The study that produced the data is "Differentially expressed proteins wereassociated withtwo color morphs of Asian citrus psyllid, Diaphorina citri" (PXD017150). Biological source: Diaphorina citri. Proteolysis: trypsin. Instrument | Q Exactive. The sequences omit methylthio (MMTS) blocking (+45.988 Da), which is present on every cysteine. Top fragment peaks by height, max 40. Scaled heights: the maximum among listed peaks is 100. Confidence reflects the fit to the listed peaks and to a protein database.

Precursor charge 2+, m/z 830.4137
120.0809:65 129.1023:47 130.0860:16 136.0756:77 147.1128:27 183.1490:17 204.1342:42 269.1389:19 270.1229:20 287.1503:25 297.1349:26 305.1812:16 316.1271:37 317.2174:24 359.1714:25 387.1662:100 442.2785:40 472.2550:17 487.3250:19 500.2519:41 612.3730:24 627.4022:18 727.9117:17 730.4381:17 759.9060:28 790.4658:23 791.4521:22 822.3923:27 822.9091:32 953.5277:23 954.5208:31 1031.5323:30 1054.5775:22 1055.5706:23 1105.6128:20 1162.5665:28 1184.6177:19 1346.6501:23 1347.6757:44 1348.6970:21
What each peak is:
* 442.2785 = y4
* 297.1349 = b2-H2O
* 287.1503 = a2
* 136.0756 = immonium Y
Interpretation: QWYETYYALPIGR 60%
Neutral mass: 1658.813 Da